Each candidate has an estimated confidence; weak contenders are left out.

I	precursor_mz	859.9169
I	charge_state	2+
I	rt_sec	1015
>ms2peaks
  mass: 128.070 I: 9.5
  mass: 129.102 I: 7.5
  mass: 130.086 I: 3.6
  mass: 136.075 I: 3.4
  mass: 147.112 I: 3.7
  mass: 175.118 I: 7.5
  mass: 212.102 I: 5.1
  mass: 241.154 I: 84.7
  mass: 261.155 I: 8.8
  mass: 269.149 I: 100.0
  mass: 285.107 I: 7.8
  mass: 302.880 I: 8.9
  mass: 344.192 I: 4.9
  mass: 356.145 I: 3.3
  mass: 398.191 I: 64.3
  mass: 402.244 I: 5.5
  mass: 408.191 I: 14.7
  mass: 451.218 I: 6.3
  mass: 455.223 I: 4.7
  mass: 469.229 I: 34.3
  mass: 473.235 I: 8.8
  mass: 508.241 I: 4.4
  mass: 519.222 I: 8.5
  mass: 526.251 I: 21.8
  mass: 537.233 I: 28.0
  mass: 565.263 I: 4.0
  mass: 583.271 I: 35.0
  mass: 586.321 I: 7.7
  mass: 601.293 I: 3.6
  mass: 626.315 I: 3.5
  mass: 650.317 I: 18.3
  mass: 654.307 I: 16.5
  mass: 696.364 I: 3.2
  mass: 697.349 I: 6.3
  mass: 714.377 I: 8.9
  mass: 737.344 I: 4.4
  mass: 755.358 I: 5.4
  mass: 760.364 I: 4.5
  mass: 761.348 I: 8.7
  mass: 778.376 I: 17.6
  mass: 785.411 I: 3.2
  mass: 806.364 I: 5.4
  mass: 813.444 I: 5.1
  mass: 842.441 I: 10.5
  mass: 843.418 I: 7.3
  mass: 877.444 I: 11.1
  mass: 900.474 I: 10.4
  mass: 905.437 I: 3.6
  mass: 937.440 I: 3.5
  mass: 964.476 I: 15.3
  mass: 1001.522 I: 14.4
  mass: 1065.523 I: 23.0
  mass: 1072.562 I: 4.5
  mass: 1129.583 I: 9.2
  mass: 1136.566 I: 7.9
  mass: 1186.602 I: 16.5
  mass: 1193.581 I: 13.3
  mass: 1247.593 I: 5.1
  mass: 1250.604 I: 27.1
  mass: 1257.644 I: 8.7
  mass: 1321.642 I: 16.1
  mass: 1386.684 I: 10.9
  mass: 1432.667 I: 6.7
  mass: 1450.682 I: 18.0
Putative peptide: [Delta:H(2)C(2)]-LEEAGGATSVQIEM[Oxidation]NK 80%
Interpreted peaks:
| m/z | ion |
|---|---|
| 269.149 | b2 |
| 241.154 | a2 |
| 398.191 | b3 |
| 583.271 | b6 |
| 469.229 | b4 |
| 537.233 | y4 |
| 1250.604 | y12 |
| 1065.523 | y9 |
| 526.251 | b5 |
| 650.317 | y5 |
| 1450.682 | y14 |
| 778.376 | y6 |
| 1186.602 | y12-CH4SO |
| 654.307 | b7 |
| 1321.642 | y13 |
| 964.476 | y8 |
| 408.191 | y3 |
| 1001.522 | y9-CH4SO |
| 1193.581 | y11 |
| 877.444 | y7 |
| 1386.684 | y14-CH4SO |
| 900.474 | y8-CH4SO |
| 1129.583 | y11-CH4SO |
| 714.377 | y6-CH4SO |
| 473.235 | y4-CH4SO |
| 261.155 | y2 |
| 761.348 | y6-NH3 |
| 1257.644 | y13-CH4SO |
| 519.222 | y4-H2O |
| 1136.566 | y10 |
| 586.321 | y5-CH4SO |
| 129.102 | y1-H2O |
| 1432.667 | y14-H2O |
| 451.218 | b4-H2O |
| 755.358 | b8 |
| 813.444 | y7-CH4SO |
| 344.192 | y3-CH4SO |
| 1072.562 | y10-CH4SO |
| 760.364 | y6-H2O |
| 508.241 | b5-H2O |
| 737.344 | b8-H2O |
| 565.263 | b6-H2O |
| 147.112 | y1 |
| 130.086 | y1-NH3 |
| 626.315 | a7 |

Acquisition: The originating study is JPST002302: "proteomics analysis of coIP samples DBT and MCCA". Sample organism: Mus musculus. Conditions of this sample: treatment: anti-MCCA antibody pull-down. Cleaved with trypsin. Tandem mass spectra were obtained on Q Exactive by means of HCD fragmentation.